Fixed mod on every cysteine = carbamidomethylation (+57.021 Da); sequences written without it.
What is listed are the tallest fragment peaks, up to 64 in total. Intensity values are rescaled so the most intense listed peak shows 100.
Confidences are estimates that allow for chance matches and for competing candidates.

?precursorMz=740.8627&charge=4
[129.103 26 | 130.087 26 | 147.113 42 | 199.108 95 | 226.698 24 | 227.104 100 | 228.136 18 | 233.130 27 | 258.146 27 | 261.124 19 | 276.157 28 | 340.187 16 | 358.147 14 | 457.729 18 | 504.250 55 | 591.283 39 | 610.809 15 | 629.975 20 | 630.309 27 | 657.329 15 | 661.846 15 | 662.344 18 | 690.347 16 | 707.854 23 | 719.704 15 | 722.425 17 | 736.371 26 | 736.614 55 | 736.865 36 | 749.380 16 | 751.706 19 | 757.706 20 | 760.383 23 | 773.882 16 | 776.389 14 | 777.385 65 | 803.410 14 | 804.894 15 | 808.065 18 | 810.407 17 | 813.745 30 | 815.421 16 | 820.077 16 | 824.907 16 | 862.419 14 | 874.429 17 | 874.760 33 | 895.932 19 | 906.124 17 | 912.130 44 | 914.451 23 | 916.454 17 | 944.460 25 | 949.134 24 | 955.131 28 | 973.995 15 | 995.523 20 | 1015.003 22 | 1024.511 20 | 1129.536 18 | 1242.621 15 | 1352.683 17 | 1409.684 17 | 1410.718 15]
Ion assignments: 227.10: b2; 199.11: a2; 777.39: y7; 504.25: y4; 736.61: precursor-NH3(4+); 912.13: y25(3+); 147.11: y1; 591.28: y5; 736.87: precursor-NH3(4+) iso1; 874.76: y24(3+) iso1; 955.13: y26(3+); 276.16: y2; 258.15: y2-H2O; 130.09: y1-NH3; 736.37: precursor-H2O(4+); 129.10: y1-H2O; 707.85: y13(2+); 914.45: y8; 1015.00: b19-H2O(2+); 757.71: b21(3+); 995.52: b9; 1129.54: y10; 228.14: LN internal; 457.73: y8(2+); 1409.68: b13; 1352.68: b12; 916.45: b17(2+); 874.43: y24(3+); 690.35: y6; 773.88: b14(2+); 340.19: b3; 610.81: b11-NH3(2+); 804.89: y15(2+); 657.33: y12(2+); 1242.62: y11; 358.15: PME internal; 862.42: y16(2+); 776.39: y14(2+)
Proposed peptide: PELSVRPSELEDGHTALNTHSVSPMEK
ID confidence: 99%
Next best: none in contention
Mods: none; Calculated mass: 2959.4345 Da; Precursor mass error: -4.3 ppm; Bonds covered: 18 of 26; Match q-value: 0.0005; From protein: Protein RRP5 homolog (PDCD11, Q14690); Position in protein: 1116-1142; Observed mass: 2959.422 Da

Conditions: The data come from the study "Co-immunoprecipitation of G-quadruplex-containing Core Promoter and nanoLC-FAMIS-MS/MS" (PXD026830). The sample material stems from Homo sapiens. The study asks how G-quadruplex structures in core promoter DNA influence transcription by identifying nuclear proteins that bind a biotin-labeled G4-forming core promoter DNA. Pull-downs with HEK293T nuclear extract were done with or without the G4-stabilizing ligand TMPyP4 (20 µM). Conditions of this sample: strain: HEK293T; material: nuclear extract; extract: pull-down with biotinylated G4-containing core promoter DNA; treatment: vehicle (DMSO). Proteolysis: trypsin. The mass spectrometer used was Orbitrap Exploris 480, with HCD as the fragmentation method.